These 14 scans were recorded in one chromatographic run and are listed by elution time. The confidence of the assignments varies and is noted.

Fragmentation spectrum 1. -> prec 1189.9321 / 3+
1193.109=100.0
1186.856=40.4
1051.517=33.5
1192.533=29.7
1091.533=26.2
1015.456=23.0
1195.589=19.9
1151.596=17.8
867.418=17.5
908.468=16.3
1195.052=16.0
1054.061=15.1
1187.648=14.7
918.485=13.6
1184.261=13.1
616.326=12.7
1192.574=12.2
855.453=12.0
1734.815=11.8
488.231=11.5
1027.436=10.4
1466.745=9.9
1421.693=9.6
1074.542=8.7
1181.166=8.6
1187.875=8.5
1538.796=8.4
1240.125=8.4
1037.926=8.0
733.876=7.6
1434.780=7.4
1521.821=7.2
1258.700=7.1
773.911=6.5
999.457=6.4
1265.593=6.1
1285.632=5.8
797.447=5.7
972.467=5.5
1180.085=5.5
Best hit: SESALKPAAPIGNTEPGTLPSGAGVSSPSSSTPASTTR [0.60]
Observed mass: 3566.774 Da
Assignments:
1193.109=100.0 (n/a)
1186.856=40.4 (n/a)
1051.517=33.5 (y23++)
1192.533=29.7 (n/a)
1091.533=26.2 (y11)
1015.456=23.0 (n/a)
1195.589=19.9 (n/a)
1151.596=17.8 (n/a)
867.418=17.5 (y19++)
908.468=16.3 (n/a)
1195.052=16.0 (n/a)
1054.061=15.1 (n/a)
1187.648=14.7 (n/a)
918.485=13.6 (n/a)
1184.261=13.1 (precursor-NH3+++)
616.326=12.7 (b6)
1192.574=12.2 (n/a)
855.453=12.0 (b9)
1734.815=11.8 (n/a)
488.231=11.5 (b5)
1027.436=10.4 (n/a)
1466.745=9.9 (b15)
1421.693=9.6 (y15)
1074.542=8.7 (n/a)
1181.166=8.6 (n/a)
1187.875=8.5 (n/a)
1538.796=8.4 (n/a)
1240.125=8.4 (n/a)
1037.926=8.0 (n/a)
733.876=7.6 (b15++)
1434.780=7.4 (n/a)
1521.821=7.2 (n/a)
1258.700=7.1 (n/a)
773.911=6.5 (n/a)
999.457=6.4 (n/a)
1265.593=6.1 (y13)
1285.632=5.8 (n/a)
797.447=5.7 (n/a)
972.467=5.5 (n/a)
1180.085=5.5 (n/a)

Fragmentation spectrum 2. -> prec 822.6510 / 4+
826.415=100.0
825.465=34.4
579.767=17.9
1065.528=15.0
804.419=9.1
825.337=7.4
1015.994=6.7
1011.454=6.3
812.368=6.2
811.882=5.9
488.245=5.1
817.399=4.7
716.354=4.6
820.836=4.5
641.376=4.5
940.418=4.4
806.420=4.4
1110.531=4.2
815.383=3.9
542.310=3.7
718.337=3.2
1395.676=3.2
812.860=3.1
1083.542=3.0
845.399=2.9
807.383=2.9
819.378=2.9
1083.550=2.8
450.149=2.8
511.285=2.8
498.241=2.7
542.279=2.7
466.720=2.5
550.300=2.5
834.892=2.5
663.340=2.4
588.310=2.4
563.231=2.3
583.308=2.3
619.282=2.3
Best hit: HLVPSEPSLQSSPAREEGEVPESELDPDTR [0.90]
Modifications: none; Bonds covered: 8 of 29; Observed mass: 3286.575 Da
Assignments:
826.415=100.0 (n/a)
825.465=34.4 (n/a)
579.767=17.9 (y10++)
1065.528=15.0 (b20++)
804.419=9.1 (n/a)
825.337=7.4 (n/a)
1015.994=6.7 (b19++)
1011.454=6.3 (n/a)
812.368=6.2 (n/a)
811.882=5.9 (n/a)
488.245=5.1 (y4)
817.399=4.7 (n/a)
716.354=4.6 (y6)
820.836=4.5 (n/a)
641.376=4.5 (n/a)
940.418=4.4 (n/a)
806.420=4.4 (n/a)
1110.531=4.2 (n/a)
815.383=3.9 (n/a)
542.310=3.7 (n/a)
718.337=3.2 (n/a)
1395.676=3.2 (n/a)
812.860=3.1 (n/a)
1083.542=3.0 (n/a)
845.399=2.9 (y7)
807.383=2.9 (n/a)
819.378=2.9 (n/a)
1083.550=2.8 (n/a)
450.149=2.8 (n/a)
511.285=2.8 (n/a)
498.241=2.7 (n/a)
542.279=2.7 (n/a)
466.720=2.5 (y8++)
550.300=2.5 (n/a)
834.892=2.5 (n/a)
663.340=2.4 (b6)
588.310=2.4 (b11++)
563.231=2.3 (n/a)
583.308=2.3 (n/a)
619.282=2.3 (n/a)

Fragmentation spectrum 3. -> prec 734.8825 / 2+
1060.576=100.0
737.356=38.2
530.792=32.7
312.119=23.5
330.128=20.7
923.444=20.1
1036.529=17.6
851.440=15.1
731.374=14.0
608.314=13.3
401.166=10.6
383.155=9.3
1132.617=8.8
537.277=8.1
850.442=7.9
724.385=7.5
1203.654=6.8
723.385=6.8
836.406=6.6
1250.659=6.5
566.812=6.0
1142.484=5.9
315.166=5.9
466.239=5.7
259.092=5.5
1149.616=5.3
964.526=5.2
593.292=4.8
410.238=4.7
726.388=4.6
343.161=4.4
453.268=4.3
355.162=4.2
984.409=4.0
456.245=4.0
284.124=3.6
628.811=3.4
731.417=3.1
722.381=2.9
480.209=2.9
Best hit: VIYGISPQYC[Carbamidomethyl]IR [0.90]
Modifications: carbamidomethylation on C10; Bonds covered: 4 of 11; Observed mass: 1467.750 Da
Assignments:
1060.576=100.0 (n/a)
737.356=38.2 (n/a)
530.792=32.7 (n/a)
312.119=23.5 (n/a)
330.128=20.7 (n/a)
923.444=20.1 (y7)
1036.529=17.6 (y8)
851.440=15.1 (n/a)
731.374=14.0 (n/a)
608.314=13.3 (n/a)
401.166=10.6 (n/a)
383.155=9.3 (n/a)
1132.617=8.8 (n/a)
537.277=8.1 (n/a)
850.442=7.9 (n/a)
724.385=7.5 (n/a)
1203.654=6.8 (n/a)
723.385=6.8 (n/a)
836.406=6.6 (y6)
1250.659=6.5 (n/a)
566.812=6.0 (n/a)
1142.484=5.9 (n/a)
315.166=5.9 (n/a)
466.239=5.7 (n/a)
259.092=5.5 (n/a)
1149.616=5.3 (n/a)
964.526=5.2 (n/a)
593.292=4.8 (n/a)
410.238=4.7 (n/a)
726.388=4.6 (n/a)
343.161=4.4 (n/a)
453.268=4.3 (n/a)
355.162=4.2 (n/a)
984.409=4.0 (n/a)
456.245=4.0 (n/a)
284.124=3.6 (n/a)
628.811=3.4 (y10++)
731.417=3.1 (n/a)
722.381=2.9 (n/a)
480.209=2.9 (n/a)

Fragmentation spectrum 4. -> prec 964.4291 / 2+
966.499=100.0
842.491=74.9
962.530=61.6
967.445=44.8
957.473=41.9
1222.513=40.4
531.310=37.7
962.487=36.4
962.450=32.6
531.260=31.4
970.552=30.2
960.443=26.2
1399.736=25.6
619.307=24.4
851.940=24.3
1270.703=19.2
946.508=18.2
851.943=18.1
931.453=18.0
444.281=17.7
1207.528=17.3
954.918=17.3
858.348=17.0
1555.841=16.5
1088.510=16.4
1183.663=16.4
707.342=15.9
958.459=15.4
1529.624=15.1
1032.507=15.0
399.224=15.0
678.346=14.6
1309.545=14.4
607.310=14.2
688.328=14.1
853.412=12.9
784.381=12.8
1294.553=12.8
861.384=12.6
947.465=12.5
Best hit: VLGEGYSPEDEEDM[Oxidation]TIK [0.90]
Modifications: oxidation on M14; Bonds covered: 4 of 16; Observed mass: 1926.844 Da
Assignments:
966.499=100.0 (n/a)
842.491=74.9 (n/a)
962.530=61.6 (n/a)
967.445=44.8 (n/a)
957.473=41.9 (n/a)
1222.513=40.4 (y10)
531.310=37.7 (n/a)
962.487=36.4 (n/a)
962.450=32.6 (n/a)
531.260=31.4 (n/a)
970.552=30.2 (n/a)
960.443=26.2 (n/a)
1399.736=25.6 (n/a)
619.307=24.4 (b6)
851.940=24.3 (n/a)
1270.703=19.2 (n/a)
946.508=18.2 (n/a)
851.943=18.1 (n/a)
931.453=18.0 (n/a)
444.281=17.7 (y4-CH4SO)
1207.528=17.3 (n/a)
954.918=17.3 (n/a)
858.348=17.0 (y15++)
1555.841=16.5 (n/a)
1088.510=16.4 (n/a)
1183.663=16.4 (n/a)
707.342=15.9 (n/a)
958.459=15.4 (n/a)
1529.624=15.1 (y13)
1032.507=15.0 (n/a)
399.224=15.0 (b4)
678.346=14.6 (n/a)
1309.545=14.4 (y11)
607.310=14.2 (n/a)
688.328=14.1 (b7-H2O)
853.412=12.9 (n/a)
784.381=12.8 (n/a)
1294.553=12.8 (n/a)
861.384=12.6 (n/a)
947.465=12.5 (n/a)

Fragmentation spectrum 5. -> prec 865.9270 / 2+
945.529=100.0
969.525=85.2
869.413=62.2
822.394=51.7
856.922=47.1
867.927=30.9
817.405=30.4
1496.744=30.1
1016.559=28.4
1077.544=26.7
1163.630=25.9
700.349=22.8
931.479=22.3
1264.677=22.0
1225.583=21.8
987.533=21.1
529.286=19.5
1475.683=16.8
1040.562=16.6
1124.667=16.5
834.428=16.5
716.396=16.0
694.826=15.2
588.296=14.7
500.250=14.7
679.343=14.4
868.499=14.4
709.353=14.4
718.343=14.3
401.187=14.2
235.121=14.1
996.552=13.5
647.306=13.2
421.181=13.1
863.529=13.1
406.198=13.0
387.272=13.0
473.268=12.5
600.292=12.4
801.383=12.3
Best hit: ALASYM[Oxidation]FNTEEALVR [0.90]
Modifications: oxidation on M6; Bonds covered: 6 of 14; Observed mass: 1729.839 Da
Assignments:
945.529=100.0 (n/a)
969.525=85.2 (n/a)
869.413=62.2 (n/a)
822.394=51.7 (n/a)
856.922=47.1 (precursor-H2O++)
867.927=30.9 (n/a)
817.405=30.4 (n/a)
1496.744=30.1 (n/a)
1016.559=28.4 (n/a)
1077.544=26.7 (n/a)
1163.630=25.9 (n/a)
700.349=22.8 (n/a)
931.479=22.3 (y8)
1264.677=22.0 (n/a)
1225.583=21.8 (y10)
987.533=21.1 (n/a)
529.286=19.5 (n/a)
1475.683=16.8 (y12)
1040.562=16.6 (n/a)
1124.667=16.5 (n/a)
834.428=16.5 (n/a)
716.396=16.0 (y6)
694.826=15.2 (y11++)
588.296=14.7 (n/a)
500.250=14.7 (n/a)
679.343=14.4 (n/a)
868.499=14.4 (n/a)
709.353=14.4 (n/a)
718.343=14.3 (n/a)
401.187=14.2 (n/a)
235.121=14.1 (n/a)
996.552=13.5 (n/a)
647.306=13.2 (n/a)
421.181=13.1 (n/a)
863.529=13.1 (n/a)
406.198=13.0 (n/a)
387.272=13.0 (y3)
473.268=12.5 (n/a)
600.292=12.4 (n/a)
801.383=12.3 (n/a)

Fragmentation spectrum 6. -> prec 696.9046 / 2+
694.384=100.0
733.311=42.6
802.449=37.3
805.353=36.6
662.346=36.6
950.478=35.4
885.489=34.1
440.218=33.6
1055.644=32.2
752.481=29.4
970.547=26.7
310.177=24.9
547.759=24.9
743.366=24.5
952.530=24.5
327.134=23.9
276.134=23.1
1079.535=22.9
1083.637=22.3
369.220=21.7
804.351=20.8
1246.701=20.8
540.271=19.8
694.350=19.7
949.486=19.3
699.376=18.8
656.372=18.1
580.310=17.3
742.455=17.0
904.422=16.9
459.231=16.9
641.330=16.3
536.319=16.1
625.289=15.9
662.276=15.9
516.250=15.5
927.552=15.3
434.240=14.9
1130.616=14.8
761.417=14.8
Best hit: RNAILAIMSIYK [0.90]
Modifications: none; Bonds covered: 4 of 11; Observed mass: 1391.795 Da
Assignments:
694.384=100.0 (n/a)
733.311=42.6 (n/a)
802.449=37.3 (n/a)
805.353=36.6 (n/a)
662.346=36.6 (n/a)
950.478=35.4 (n/a)
885.489=34.1 (n/a)
440.218=33.6 (n/a)
1055.644=32.2 (a10)
752.481=29.4 (b7)
970.547=26.7 (b9)
310.177=24.9 (y2)
547.759=24.9 (n/a)
743.366=24.5 (n/a)
952.530=24.5 (n/a)
327.134=23.9 (n/a)
276.134=23.1 (n/a)
1079.535=22.9 (n/a)
1083.637=22.3 (b10)
369.220=21.7 (n/a)
804.351=20.8 (n/a)
1246.701=20.8 (b11)
540.271=19.8 (n/a)
694.350=19.7 (n/a)
949.486=19.3 (n/a)
699.376=18.8 (n/a)
656.372=18.1 (n/a)
580.310=17.3 (n/a)
742.455=17.0 (n/a)
904.422=16.9 (n/a)
459.231=16.9 (n/a)
641.330=16.3 (y5)
536.319=16.1 (n/a)
625.289=15.9 (n/a)
662.276=15.9 (n/a)
516.250=15.5 (n/a)
927.552=15.3 (n/a)
434.240=14.9 (n/a)
1130.616=14.8 (n/a)
761.417=14.8 (n/a)

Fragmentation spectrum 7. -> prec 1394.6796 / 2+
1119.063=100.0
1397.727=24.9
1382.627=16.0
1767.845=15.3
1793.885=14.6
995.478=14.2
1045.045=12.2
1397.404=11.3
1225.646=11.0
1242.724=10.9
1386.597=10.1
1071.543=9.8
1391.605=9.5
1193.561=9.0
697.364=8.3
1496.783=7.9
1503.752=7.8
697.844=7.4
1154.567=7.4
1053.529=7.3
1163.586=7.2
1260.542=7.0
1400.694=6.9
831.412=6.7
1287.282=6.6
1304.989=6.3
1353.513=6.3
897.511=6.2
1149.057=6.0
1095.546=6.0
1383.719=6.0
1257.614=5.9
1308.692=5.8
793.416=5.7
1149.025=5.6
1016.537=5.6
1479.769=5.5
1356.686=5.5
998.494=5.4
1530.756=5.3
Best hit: VATETISGDTSPSSVVYVSDGYEAVVR [0.60]
Observed mass: 2787.345 Da
Assignments:
1119.063=100.0 (n/a)
1397.727=24.9 (n/a)
1382.627=16.0 (n/a)
1767.845=15.3 (n/a)
1793.885=14.6 (b18)
995.478=14.2 (y9)
1045.045=12.2 (n/a)
1397.404=11.3 (n/a)
1225.646=11.0 (n/a)
1242.724=10.9 (n/a)
1386.597=10.1 (n/a)
1071.543=9.8 (n/a)
1391.605=9.5 (n/a)
1193.561=9.0 (n/a)
697.364=8.3 (n/a)
1496.783=7.9 (n/a)
1503.752=7.8 (n/a)
697.844=7.4 (n/a)
1154.567=7.4 (n/a)
1053.529=7.3 (n/a)
1163.586=7.2 (n/a)
1260.542=7.0 (n/a)
1400.694=6.9 (n/a)
831.412=6.7 (n/a)
1287.282=6.6 (n/a)
1304.989=6.3 (n/a)
1353.513=6.3 (n/a)
897.511=6.2 (n/a)
1149.057=6.0 (n/a)
1095.546=6.0 (n/a)
1383.719=6.0 (n/a)
1257.614=5.9 (y11)
1308.692=5.8 (n/a)
793.416=5.7 (y7)
1149.025=5.6 (n/a)
1016.537=5.6 (n/a)
1479.769=5.5 (n/a)
1356.686=5.5 (y12)
998.494=5.4 (n/a)
1530.756=5.3 (n/a)

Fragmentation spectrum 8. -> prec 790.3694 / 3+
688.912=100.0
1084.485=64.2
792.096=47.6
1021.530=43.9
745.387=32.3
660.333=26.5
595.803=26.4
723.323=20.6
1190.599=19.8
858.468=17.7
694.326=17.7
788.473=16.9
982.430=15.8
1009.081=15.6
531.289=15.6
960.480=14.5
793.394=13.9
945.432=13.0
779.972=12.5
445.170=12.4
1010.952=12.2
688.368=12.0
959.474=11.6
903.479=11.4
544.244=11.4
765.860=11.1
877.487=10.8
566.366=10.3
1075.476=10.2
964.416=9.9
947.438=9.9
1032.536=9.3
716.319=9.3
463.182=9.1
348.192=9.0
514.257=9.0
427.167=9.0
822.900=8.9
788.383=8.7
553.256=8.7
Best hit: SVEPPEDVEPAEMGLEEIENR [0.60]
Observed mass: 2368.086 Da
Assignments:
688.912=100.0 (n/a)
1084.485=64.2 (n/a)
792.096=47.6 (n/a)
1021.530=43.9 (n/a)
745.387=32.3 (n/a)
660.333=26.5 (y5)
595.803=26.4 (n/a)
723.323=20.6 (n/a)
1190.599=19.8 (n/a)
858.468=17.7 (n/a)
694.326=17.7 (y12++)
788.473=16.9 (n/a)
982.430=15.8 (b9)
1009.081=15.6 (n/a)
531.289=15.6 (y4)
960.480=14.5 (n/a)
793.394=13.9 (n/a)
945.432=13.0 (n/a)
779.972=12.5 (n/a)
445.170=12.4 (n/a)
1010.952=12.2 (n/a)
688.368=12.0 (n/a)
959.474=11.6 (y8)
903.479=11.4 (n/a)
544.244=11.4 (n/a)
765.860=11.1 (n/a)
877.487=10.8 (n/a)
566.366=10.3 (n/a)
1075.476=10.2 (n/a)
964.416=9.9 (b9-H2O)
947.438=9.9 (n/a)
1032.536=9.3 (n/a)
716.319=9.3 (n/a)
463.182=9.1 (n/a)
348.192=9.0 (n/a)
514.257=9.0 (y4-NH3)
427.167=9.0 (n/a)
822.900=8.9 (n/a)
788.383=8.7 (n/a)
553.256=8.7 (n/a)

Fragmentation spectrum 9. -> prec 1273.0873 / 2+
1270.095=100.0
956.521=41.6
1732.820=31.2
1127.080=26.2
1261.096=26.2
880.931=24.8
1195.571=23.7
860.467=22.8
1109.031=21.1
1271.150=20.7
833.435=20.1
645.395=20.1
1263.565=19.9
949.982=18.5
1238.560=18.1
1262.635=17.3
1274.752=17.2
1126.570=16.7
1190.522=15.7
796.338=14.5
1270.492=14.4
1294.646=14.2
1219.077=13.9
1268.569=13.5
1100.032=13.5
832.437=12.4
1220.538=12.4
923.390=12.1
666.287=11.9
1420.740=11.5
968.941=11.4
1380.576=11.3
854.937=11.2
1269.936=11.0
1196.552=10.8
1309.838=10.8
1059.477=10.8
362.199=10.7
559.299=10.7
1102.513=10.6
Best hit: QLC[Carbamidomethyl]YTFPEDAATSTGAPFWSAPK [0.60]
Observed mass: 2544.160 Da
Assignments:
1270.095=100.0 (n/a)
956.521=41.6 (n/a)
1732.820=31.2 (y17)
1127.080=26.2 (n/a)
1261.096=26.2 (n/a)
880.931=24.8 (n/a)
1195.571=23.7 (n/a)
860.467=22.8 (n/a)
1109.031=21.1 (n/a)
1271.150=20.7 (n/a)
833.435=20.1 (n/a)
645.395=20.1 (n/a)
1263.565=19.9 (n/a)
949.982=18.5 (n/a)
1238.560=18.1 (n/a)
1262.635=17.3 (n/a)
1274.752=17.2 (n/a)
1126.570=16.7 (n/a)
1190.522=15.7 (n/a)
796.338=14.5 (b6-NH3)
1270.492=14.4 (n/a)
1294.646=14.2 (n/a)
1219.077=13.9 (n/a)
1268.569=13.5 (n/a)
1100.032=13.5 (n/a)
832.437=12.4 (y7)
1220.538=12.4 (n/a)
923.390=12.1 (n/a)
666.287=11.9 (b5)
1420.740=11.5 (n/a)
968.941=11.4 (n/a)
1380.576=11.3 (b12-NH3)
854.937=11.2 (n/a)
1269.936=11.0 (n/a)
1196.552=10.8 (n/a)
1309.838=10.8 (n/a)
1059.477=10.8 (n/a)
362.199=10.7 (n/a)
559.299=10.7 (n/a)
1102.513=10.6 (n/a)

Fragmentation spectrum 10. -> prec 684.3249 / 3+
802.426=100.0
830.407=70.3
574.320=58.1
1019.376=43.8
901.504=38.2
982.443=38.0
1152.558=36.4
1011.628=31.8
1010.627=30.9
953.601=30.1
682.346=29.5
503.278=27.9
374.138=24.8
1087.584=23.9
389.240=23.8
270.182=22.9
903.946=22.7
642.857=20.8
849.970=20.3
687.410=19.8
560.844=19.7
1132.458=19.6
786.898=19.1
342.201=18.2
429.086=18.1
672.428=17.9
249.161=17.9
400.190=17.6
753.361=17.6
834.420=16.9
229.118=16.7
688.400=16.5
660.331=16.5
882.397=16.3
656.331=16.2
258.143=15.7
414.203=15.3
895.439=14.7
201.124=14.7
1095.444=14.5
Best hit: EDFSDDGRDIVDLADQLK [0.90]
Modifications: none; Bonds covered: 8 of 17; Observed mass: 2049.953 Da
Assignments:
802.426=100.0 (y7)
830.407=70.3 (y15++)
574.320=58.1 (y5)
1019.376=43.8 (b9-H2O)
901.504=38.2 (y8)
982.443=38.0 (n/a)
1152.558=36.4 (n/a)
1011.628=31.8 (n/a)
1010.627=30.9 (n/a)
953.601=30.1 (n/a)
682.346=29.5 (n/a)
503.278=27.9 (y4)
374.138=24.8 (b3-H2O)
1087.584=23.9 (n/a)
389.240=23.8 (n/a)
270.182=22.9 (n/a)
903.946=22.7 (y16++)
642.857=20.8 (n/a)
849.970=20.3 (n/a)
687.410=19.8 (y6)
560.844=19.7 (n/a)
1132.458=19.6 (b10-H2O)
786.898=19.1 (y14++)
342.201=18.2 (n/a)
429.086=18.1 (n/a)
672.428=17.9 (n/a)
249.161=17.9 (n/a)
400.190=17.6 (n/a)
753.361=17.6 (n/a)
834.420=16.9 (n/a)
229.118=16.7 (n/a)
688.400=16.5 (n/a)
660.331=16.5 (n/a)
882.397=16.3 (n/a)
656.331=16.2 (n/a)
258.143=15.7 (n/a)
414.203=15.3 (n/a)
895.439=14.7 (y16-NH3++)
201.124=14.7 (n/a)
1095.444=14.5 (n/a)
Probably mixed in: DIQGPALALVLEK (2+, m/z 683.90): 229.118: b2; 389.240: y3; 672.428: y6; 953.601: y9; 1010.627: y10

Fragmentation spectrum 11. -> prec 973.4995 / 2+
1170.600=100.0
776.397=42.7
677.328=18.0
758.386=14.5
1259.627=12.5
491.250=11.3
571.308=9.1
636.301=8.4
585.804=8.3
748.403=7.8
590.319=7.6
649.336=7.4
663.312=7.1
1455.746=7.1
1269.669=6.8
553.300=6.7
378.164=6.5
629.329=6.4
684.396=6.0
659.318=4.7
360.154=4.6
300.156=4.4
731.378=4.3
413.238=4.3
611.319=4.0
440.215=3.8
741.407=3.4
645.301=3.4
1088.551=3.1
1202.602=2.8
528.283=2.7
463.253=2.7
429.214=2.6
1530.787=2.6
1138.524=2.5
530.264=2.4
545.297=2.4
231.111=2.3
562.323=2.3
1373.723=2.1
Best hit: FTEIWVPPITDTEELR [0.90]
Modifications: none; Bonds covered: 4 of 15; Observed mass: 1944.984 Da
Assignments:
1170.600=100.0 (y10)
776.397=42.7 (b6)
677.328=18.0 (b5)
758.386=14.5 (b6-H2O)
1259.627=12.5 (n/a)
491.250=11.3 (b4)
571.308=9.1 (n/a)
636.301=8.4 (n/a)
585.804=8.3 (y10++)
748.403=7.8 (a6)
590.319=7.6 (n/a)
649.336=7.4 (a5)
663.312=7.1 (n/a)
1455.746=7.1 (y12)
1269.669=6.8 (y11)
553.300=6.7 (n/a)
378.164=6.5 (b3)
629.329=6.4 (y5-H2O)
684.396=6.0 (n/a)
659.318=4.7 (b5-H2O)
360.154=4.6 (b3-H2O)
300.156=4.4 (n/a)
731.378=4.3 (n/a)
413.238=4.3 (n/a)
611.319=4.0 (n/a)
440.215=3.8 (n/a)
741.407=3.4 (n/a)
645.301=3.4 (n/a)
1088.551=3.1 (n/a)
1202.602=2.8 (n/a)
528.283=2.7 (y4-H2O)
463.253=2.7 (a4)
429.214=2.6 (int EIW)
1530.787=2.6 (n/a)
1138.524=2.5 (n/a)
530.264=2.4 (int TEIW)
545.297=2.4 (n/a)
231.111=2.3 (b2-H2O)
562.323=2.3 (n/a)
1373.723=2.1 (n/a)

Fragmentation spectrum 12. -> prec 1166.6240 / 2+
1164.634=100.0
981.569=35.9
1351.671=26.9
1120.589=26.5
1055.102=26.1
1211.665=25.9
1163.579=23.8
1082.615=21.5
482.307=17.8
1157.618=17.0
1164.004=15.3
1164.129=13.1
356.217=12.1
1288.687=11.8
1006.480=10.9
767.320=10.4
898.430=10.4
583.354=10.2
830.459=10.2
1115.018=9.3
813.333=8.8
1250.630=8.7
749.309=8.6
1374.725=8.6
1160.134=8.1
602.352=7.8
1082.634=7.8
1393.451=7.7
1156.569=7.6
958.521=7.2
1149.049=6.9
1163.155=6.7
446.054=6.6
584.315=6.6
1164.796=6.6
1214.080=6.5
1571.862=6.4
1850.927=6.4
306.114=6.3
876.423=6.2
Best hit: ELLVFDLQYETPLSTTPLPR [0.90]
Modifications: none; Bonds covered: 9 of 19; Observed mass: 2331.233 Da
Assignments:
1164.634=100.0 (n/a)
981.569=35.9 (y9)
1351.671=26.9 (b11)
1120.589=26.5 (n/a)
1055.102=26.1 (n/a)
1211.665=25.9 (y11)
1163.579=23.8 (n/a)
1082.615=21.5 (y10)
482.307=17.8 (y4)
1157.618=17.0 (precursor-H2O++)
1164.004=15.3 (n/a)
1164.129=13.1 (n/a)
356.217=12.1 (b3)
1288.687=11.8 (n/a)
1006.480=10.9 (n/a)
767.320=10.4 (n/a)
898.430=10.4 (n/a)
583.354=10.2 (y5)
830.459=10.2 (b7)
1115.018=9.3 (n/a)
813.333=8.8 (n/a)
1250.630=8.7 (b10)
749.309=8.6 (n/a)
1374.725=8.6 (y12)
1160.134=8.1 (n/a)
602.352=7.8 (b5)
1082.634=7.8 (n/a)
1393.451=7.7 (n/a)
1156.569=7.6 (n/a)
958.521=7.2 (b8)
1149.049=6.9 (n/a)
1163.155=6.7 (n/a)
446.054=6.6 (n/a)
584.315=6.6 (n/a)
1164.796=6.6 (n/a)
1214.080=6.5 (n/a)
1571.862=6.4 (n/a)
1850.927=6.4 (b16)
306.114=6.3 (n/a)
876.423=6.2 (n/a)

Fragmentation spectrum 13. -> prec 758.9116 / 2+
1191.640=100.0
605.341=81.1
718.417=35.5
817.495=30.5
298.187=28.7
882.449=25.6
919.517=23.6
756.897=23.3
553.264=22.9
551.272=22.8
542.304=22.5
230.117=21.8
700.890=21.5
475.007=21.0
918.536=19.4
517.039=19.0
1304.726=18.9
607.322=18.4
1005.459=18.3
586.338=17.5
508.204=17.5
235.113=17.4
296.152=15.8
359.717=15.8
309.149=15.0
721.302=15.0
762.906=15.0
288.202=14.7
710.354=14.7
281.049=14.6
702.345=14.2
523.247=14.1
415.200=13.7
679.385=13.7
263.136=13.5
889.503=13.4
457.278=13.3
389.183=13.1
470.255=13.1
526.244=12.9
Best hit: WLDSPTVLPVSFR [0.90]
Modifications: none; Bonds covered: 5 of 12; Observed mass: 1515.809 Da
Assignments:
1191.640=100.0 (n/a)
605.341=81.1 (y5)
718.417=35.5 (y6)
817.495=30.5 (y7)
298.187=28.7 (n/a)
882.449=25.6 (n/a)
919.517=23.6 (n/a)
756.897=23.3 (n/a)
553.264=22.9 (n/a)
551.272=22.8 (n/a)
542.304=22.5 (n/a)
230.117=21.8 (n/a)
700.890=21.5 (n/a)
475.007=21.0 (n/a)
918.536=19.4 (y8)
517.039=19.0 (n/a)
1304.726=18.9 (n/a)
607.322=18.4 (n/a)
1005.459=18.3 (n/a)
586.338=17.5 (n/a)
508.204=17.5 (n/a)
235.113=17.4 (n/a)
296.152=15.8 (n/a)
359.717=15.8 (y6++)
309.149=15.0 (n/a)
721.302=15.0 (n/a)
762.906=15.0 (n/a)
288.202=14.7 (n/a)
710.354=14.7 (n/a)
281.049=14.6 (n/a)
702.345=14.2 (n/a)
523.247=14.1 (n/a)
415.200=13.7 (b3)
679.385=13.7 (n/a)
263.136=13.5 (n/a)
889.503=13.4 (n/a)
457.278=13.3 (n/a)
389.183=13.1 (n/a)
470.255=13.1 (n/a)
526.244=12.9 (n/a)

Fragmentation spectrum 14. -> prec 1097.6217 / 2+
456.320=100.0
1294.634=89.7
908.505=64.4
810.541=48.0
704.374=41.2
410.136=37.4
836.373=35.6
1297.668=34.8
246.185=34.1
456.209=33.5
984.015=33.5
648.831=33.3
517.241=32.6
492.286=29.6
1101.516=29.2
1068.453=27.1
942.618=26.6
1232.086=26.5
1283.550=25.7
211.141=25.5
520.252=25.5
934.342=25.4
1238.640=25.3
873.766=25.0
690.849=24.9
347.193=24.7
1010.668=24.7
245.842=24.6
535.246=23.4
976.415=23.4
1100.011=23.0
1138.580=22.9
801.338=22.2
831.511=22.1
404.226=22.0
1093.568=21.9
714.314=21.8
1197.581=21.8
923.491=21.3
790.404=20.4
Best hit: NPDTISQISDLLSPLIQLVK [0.60]
Observed mass: 2193.229 Da
Assignments:
456.320=100.0 (n/a)
1294.634=89.7 (n/a)
908.505=64.4 (n/a)
810.541=48.0 (y7)
704.374=41.2 (n/a)
410.136=37.4 (n/a)
836.373=35.6 (n/a)
1297.668=34.8 (b12)
246.185=34.1 (y2)
456.209=33.5 (n/a)
984.015=33.5 (n/a)
648.831=33.3 (n/a)
517.241=32.6 (n/a)
492.286=29.6 (n/a)
1101.516=29.2 (n/a)
1068.453=27.1 (n/a)
942.618=26.6 (n/a)
1232.086=26.5 (n/a)
1283.550=25.7 (n/a)
211.141=25.5 (n/a)
520.252=25.5 (n/a)
934.342=25.4 (n/a)
1238.640=25.3 (n/a)
873.766=25.0 (n/a)
690.849=24.9 (n/a)
347.193=24.7 (n/a)
1010.668=24.7 (y9)
245.842=24.6 (n/a)
535.246=23.4 (n/a)
976.415=23.4 (n/a)
1100.011=23.0 (n/a)
1138.580=22.9 (n/a)
801.338=22.2 (n/a)
831.511=22.1 (n/a)
404.226=22.0 (n/a)
1093.568=21.9 (n/a)
714.314=21.8 (n/a)
1197.581=21.8 (n/a)
923.491=21.3 (n/a)
790.404=20.4 (n/a)

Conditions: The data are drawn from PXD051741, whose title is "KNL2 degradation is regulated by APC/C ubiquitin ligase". Sample source (organism): Arabidopsis thaliana. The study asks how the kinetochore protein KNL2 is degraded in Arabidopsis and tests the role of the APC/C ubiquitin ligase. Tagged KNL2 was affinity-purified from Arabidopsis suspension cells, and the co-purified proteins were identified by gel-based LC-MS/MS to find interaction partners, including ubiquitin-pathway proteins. Proteins were cut into peptides with trypsin. Instrument = maXis.